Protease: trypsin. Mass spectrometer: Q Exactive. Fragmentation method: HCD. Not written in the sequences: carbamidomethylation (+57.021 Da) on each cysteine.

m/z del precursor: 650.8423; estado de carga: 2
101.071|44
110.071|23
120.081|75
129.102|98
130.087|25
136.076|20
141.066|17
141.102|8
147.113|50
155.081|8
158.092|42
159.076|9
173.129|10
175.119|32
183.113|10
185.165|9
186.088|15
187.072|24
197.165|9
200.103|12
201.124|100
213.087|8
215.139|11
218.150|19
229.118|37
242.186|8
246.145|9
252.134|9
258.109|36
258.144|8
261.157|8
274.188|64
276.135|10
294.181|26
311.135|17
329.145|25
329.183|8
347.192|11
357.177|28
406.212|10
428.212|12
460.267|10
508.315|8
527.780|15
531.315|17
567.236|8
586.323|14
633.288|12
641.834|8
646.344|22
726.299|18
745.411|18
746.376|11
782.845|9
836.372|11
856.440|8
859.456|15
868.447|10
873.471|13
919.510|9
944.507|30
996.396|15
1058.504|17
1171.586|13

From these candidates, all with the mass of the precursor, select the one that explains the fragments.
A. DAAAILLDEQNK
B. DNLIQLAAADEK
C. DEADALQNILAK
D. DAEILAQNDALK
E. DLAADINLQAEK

The answer is A, DAAAILLDEQNK. Matching the b and y ions to the spectrum gives 8 for A, 1 for B, 2 for C, 2 for D and 3 for E.

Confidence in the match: very strong
Ion assignments:
147.113: y1
261.157: y2
633.288: y5
746.376: y6
859.456: y7
187.072: b2
258.109: b3
329.145: b4
129.102: y1-H2O
130.087: y1-NH3
311.135: b4-H2O
159.076: a2
641.834: prec-H2O^2
101.071: imm Q